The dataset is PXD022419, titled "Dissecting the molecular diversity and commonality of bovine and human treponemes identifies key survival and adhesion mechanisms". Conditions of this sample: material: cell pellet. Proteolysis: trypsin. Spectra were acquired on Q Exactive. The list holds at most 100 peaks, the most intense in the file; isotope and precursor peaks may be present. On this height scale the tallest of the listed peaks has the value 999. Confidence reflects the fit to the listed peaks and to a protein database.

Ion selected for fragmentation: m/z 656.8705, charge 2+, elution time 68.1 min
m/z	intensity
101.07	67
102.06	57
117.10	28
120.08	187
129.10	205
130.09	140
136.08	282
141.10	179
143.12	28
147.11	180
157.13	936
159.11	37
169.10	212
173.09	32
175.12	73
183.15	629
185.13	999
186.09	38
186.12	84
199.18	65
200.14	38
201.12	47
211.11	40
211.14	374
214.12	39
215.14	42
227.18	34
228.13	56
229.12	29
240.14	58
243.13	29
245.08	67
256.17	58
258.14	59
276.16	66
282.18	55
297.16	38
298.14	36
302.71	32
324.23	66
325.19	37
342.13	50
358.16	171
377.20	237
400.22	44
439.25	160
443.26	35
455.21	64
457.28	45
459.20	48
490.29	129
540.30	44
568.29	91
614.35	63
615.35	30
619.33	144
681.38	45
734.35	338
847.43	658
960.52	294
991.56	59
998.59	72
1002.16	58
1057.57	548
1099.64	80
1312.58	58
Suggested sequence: ALAPLLDELTEK
Est. probability: 0.99
Modified residues: none | Chemical formula: C59H101N13O20 | Precursor mass error: -1.6 ppm | Intensity explained: 79% | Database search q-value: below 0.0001 | Protein match: TIGR00255 family protein (HMPREF9195_01108, A0AA87TF29) | Residues: 129-140 | Observed mass: 1311.726 Da
Assignments: y1 147.11, y2 276.16, y3 377.20, y4 490.29, y5 619.33, y6 734.35, y7 847.43, y8 960.52, y9 1057.57, b2 185.13, b3 256.17, y1-H2O 129.10, y1-NH3 130.09, y2-H2O 258.14, a2 157.13, AP-CO internal 141.10, AP internal 169.10, PL-CO internal 183.15, LL-CO internal 199.18, LD-CO internal 201.12, PL internal 211.14, LT internal 215.14, LL internal 227.18, LD internal 229.12, EL internal 243.13, DE internal 245.08, LAP internal 282.18, PLL internal 324.23, LDE internal 358.16, PLLD internal 439.25, DELT internal 459.20, PLLDE internal 568.29, PLLDEL internal 681.38, imm E 102.06